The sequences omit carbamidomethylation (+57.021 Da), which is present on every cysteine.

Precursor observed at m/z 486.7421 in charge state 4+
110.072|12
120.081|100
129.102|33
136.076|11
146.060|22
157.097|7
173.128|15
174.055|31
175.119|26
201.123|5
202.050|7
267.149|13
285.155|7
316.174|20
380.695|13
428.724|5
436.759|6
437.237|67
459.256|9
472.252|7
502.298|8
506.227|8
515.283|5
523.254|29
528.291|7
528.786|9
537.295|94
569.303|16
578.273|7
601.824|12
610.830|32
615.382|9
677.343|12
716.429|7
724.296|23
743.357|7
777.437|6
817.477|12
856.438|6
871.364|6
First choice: KTM(+15.99)EW(+31.99)FTVLEHYRR, 90%
Formula: C87H130N24O25S
Calculated mass: 1942.9360 Da
Error: +1.7 ppm
Share of listed intensity explained: 69%
Backbone bonds with an ion: 8 of 13
Protein match: Myosin-binding protein C, cardiac-type (MYBPC3, Q14896)
Neutral mass: 1942.939 Da
Interpreted peaks: 110.072 -> imm. H, 120.081 -> imm. F, 136.076 -> imm. Y, 173.128 -> internal TV-CO, 175.119 -> y1, 201.123 -> internal TV, 316.174 -> y4^2+, 380.695 -> y5^2+, 428.724 -> y6-NH3^2+, 437.237 -> y6^2+, 506.227 -> b4, 523.254 -> y11^3+, 528.291 -> y8-H2O^2+, 528.786 -> y8-NH3^2+, 537.295 -> y8^2+, 601.824 -> y9-H2O^2+, 610.830 -> y9^2+, 724.296 -> b5, 743.357 -> y5-NH3, 856.438 -> y6-NH3, 871.364 -> b6

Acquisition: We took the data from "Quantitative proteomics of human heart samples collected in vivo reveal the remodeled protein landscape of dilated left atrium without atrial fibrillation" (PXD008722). The sample originates from Homo sapiens. Experimental condition: material: right atrium biopsy; clinical group: mitral valve regurgitation; fraction: 6. Cleaved with trypsin. Fragmentation by HCD; spectra measured on Q Exactive.